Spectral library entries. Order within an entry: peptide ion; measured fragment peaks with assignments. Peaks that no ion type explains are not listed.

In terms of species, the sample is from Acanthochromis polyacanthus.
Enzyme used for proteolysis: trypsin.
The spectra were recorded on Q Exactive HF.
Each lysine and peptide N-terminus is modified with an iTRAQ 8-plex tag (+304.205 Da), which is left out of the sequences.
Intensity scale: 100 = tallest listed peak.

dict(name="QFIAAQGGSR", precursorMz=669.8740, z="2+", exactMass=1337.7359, moz=np.array([101.0713, 112.0872, 158.0929, 175.1191, 245.1253, 262.1529, 302.1479, 359.1682, 376.1956, 405.2751, 433.2694, 487.2322, 504.2489, 552.3451, 575.2924, 580.3423, 629.3073, 646.3280, 661.3691, 665.4325, 693.4196, 759.4113, 764.4611, 835.4980, 906.4782]), abundance=np.array([10, 15, 17, 88, 7, 7, 8, 11, 17, 16, 100, 7, 10, 26, 22, 39, 6, 48, 8, 8, 17, 49, 14, 7, 84]), ion=["Imm-Q", "Imm-R-NH3", "y1-NH3", "y1", "y2-NH3", "y2", "y3-NH3", "y4-NH3", "y4", "a1", "b1", "y5-NH3", "y5", "a2", "y6", "b2", "y7-NH3", "y7", "parent-NH3²⁺", "a3", "b3", "y8", "b4", "b5", "y9"])
ID confidence: very strong

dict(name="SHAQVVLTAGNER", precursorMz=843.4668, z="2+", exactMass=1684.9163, moz=np.array([110.0715, 112.0870, 158.0928, 175.1189, 209.1035, 304.1629, 305.2098, 337.1625, 364.2479, 392.2424, 401.1767, 436.2303, 458.1978, 463.7715, 475.2268, 501.3068, 511.2917, 529.3035, 546.2615, 572.3434, 582.3295, 600.3405, 630.2796, 647.3101, 700.3997, 710.3826, 728.3979, 760.3950, 799.4742, 827.4656, 834.4624, 834.9552, 859.4633, 926.5341, 958.5316, 1039.6187, 1068.5835, 1069.5669, 1086.5906, 1122.6561, 1157.6285, 1294.6875, 1511.8148]), abundance=np.array([24, 9, 8, 84, 13, 8, 22, 5, 12, 100, 11, 7, 9, 7, 22, 36, 31, 59, 28, 18, 6, 48, 9, 39, 9, 5, 49, 49, 12, 39, 13, 17, 62, 35, 47, 18, 6, 13, 66, 7, 82, 76, 8]), ion=["Imm-H", "Imm-R-NH3", "y1-NH3", "y1", "int. HA", "y2", "tag ion", "int. HAQ", "a1", "b1", "y3-NH3", "int. HAQV", "y4-NH3", "b6²⁺", "y4", "a2", "b2-H2O", "b2", "y5", "a3", "b3-H2O", "b3", "y6-NH3", "y6", "a4", "b4-H2O", "b4", "y7", "a5", "b5", "parent-H2O²⁺", "parent-NH3²⁺", "y8", "b6", "y9", "b7", "y10-H2O", "y10-NH3", "y10", "b8-H2O", "y11", "y12", "b12"])
ID confidence: very strong

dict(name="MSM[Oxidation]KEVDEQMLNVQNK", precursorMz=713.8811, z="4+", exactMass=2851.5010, moz=np.array([101.0712, 102.0552, 104.0531, 305.2101, 342.1774, 373.1347, 436.2501, 451.3148, 523.2863, 547.3456, 548.3370, 551.8120, 565.3588, 616.3344, 665.8654, 670.3228, 675.4096, 676.3929, 693.4178, 723.3872, 787.9009, 792.4874, 851.9299, 889.5076, 906.5308, 917.4487, 973.9901, 1031.0090]), abundance=np.array([26, 14, 38, 72, 4, 11, 34, 99, 4, 5, 10, 4, 100, 14, 16, 4, 17, 44, 48, 22, 13, 17, 48, 9, 19, 27, 8, 9]), ion=["Imm-Q", "Imm-E", "Imm-M", "tag ion", "int. NVQ", "int. DEQ", "b1", "y1", "b2", "y2-H2O", "y2-NH3", "b4²⁺", "y2", "b5²⁺", "b6²⁺", "b3", "y3-H2O", "y3-NH3", "y3", "b7²⁺", "b8²⁺", "y4", "b9²⁺", "y5-NH3", "y5", "b10²⁺", "b11²⁺", "b12²⁺"])
ID confidence: very strong

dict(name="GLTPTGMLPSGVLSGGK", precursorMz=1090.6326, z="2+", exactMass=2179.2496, moz=np.array([104.0532, 157.0969, 224.1037, 242.1144, 256.1306, 305.2108, 341.1806, 362.2318, 387.1668, 447.3197, 451.3161, 454.2651, 475.3159, 500.2509, 508.3358, 548.3705, 558.3534, 565.3600, 576.3636, 652.3904, 765.4752, 774.4591, 813.4841, 831.4861, 864.5474, 921.5598, 962.5254, 1008.6016, 1047.6056, 1057.5935, 1075.6108, 1105.6504, 1218.7311, 1259.6912, 1298.7212, 1316.7081, 1388.7646, 1406.7878, 1415.7610, 1528.8475, 1529.8585, 1604.8943, 1705.9242]), abundance=np.array([3, 3, 2, 2, 2, 23, 6, 68, 5, 43, 30, 6, 81, 2, 12, 18, 47, 22, 100, 27, 21, 10, 2, 16, 3, 9, 44, 3, 9, 3, 50, 78, 13, 2, 2, 3, 2, 8, 8, 3, 3, 30, 6]), ion=["Imm-M", "int. GV", "int. PSG-H2O", "int. PSG", "int. PTG", "tag ion", "int. PSGV", "b1", "int. PTGM", "a2", "y1", "int. PSGVL", "b2", "int. PTGML", "y2", "a3", "b3-H2O", "y3", "b3", "y4", "y5", "b5", "b6-H2O", "b6", "y6", "y7", "b7", "y8", "a8", "b8-H2O", "b8", "y9", "y10", "b10", "b11-H2O", "b11", "y12-H2O", "y12", "b12", "b13", "b13 13C", "y14", "y15"])
ID confidence: very strong

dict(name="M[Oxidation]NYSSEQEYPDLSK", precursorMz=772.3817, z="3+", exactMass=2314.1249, moz=np.array([101.0714, 102.0552, 136.0758, 305.2103, 326.1712, 345.1407, 376.1492, 413.2039, 432.2593, 451.3157, 452.2448, 502.2897, 538.3493, 566.2895, 651.4318, 665.3492, 701.3593, 729.3505, 752.3832, 766.4569, 798.3738, 816.3851, 845.4919, 863.5124, 885.4067, 903.4166, 968.4551, 1014.4504, 1026.5682, 1032.4567, 1160.5178, 1225.5546, 1289.5668, 1388.6195, 1452.6112]), abundance=np.array([9, 17, 100, 21, 12, 5, 5, 5, 2, 49, 20, 2, 42, 14, 30, 6, 5, 22, 5, 17, 4, 16, 2, 72, 9, 9, 9, 2, 4, 18, 7, 11, 18, 2, 2]), ion=["Imm-Q", "Imm-E", "Imm-Y", "tag ion", "int. PDL", "int. SEQ", "int. YPD", "int. PDLS", "y5²⁺", "y1", "b1", "b2-CH4SO", "y2", "b2", "y3", "b3-CH4SO", "a3", "b3", "b4-CH4SO", "y4", "b4-H2O", "b4", "y5-H2O", "y5", "b5-H2O", "b5", "b6-CH4SO", "b6-H2O", "y6", "b6", "b7", "b8-CH4SO", "b8", "b9-CH4SO", "b9"])
ID confidence: very strong

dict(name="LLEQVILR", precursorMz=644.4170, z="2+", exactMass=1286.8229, moz=np.array([101.0713, 102.0550, 112.0870, 158.0923, 175.1186, 271.1763, 288.2026, 305.2099, 371.1904, 384.2585, 390.2985, 401.2867, 418.2936, 470.2598, 500.3578, 531.3790, 628.4135, 660.4270, 757.4552, 788.4783, 870.5385, 887.5420]), abundance=np.array([6, 7, 7, 9, 77, 11, 14, 43, 6, 3, 16, 5, 100, 7, 3, 18, 20, 11, 27, 20, 64, 19]), ion=["Imm-Q", "Imm-E", "Imm-R-NH3", "y1-NH3", "y1", "y2-NH3", "y2", "tag ion", "int. LEQ", "y3-NH3", "a1", "y3", "b1", "int. LEQV", "y4", "b2", "y5", "b3", "y6", "b4", "y7", "b5"])
ID confidence: very strong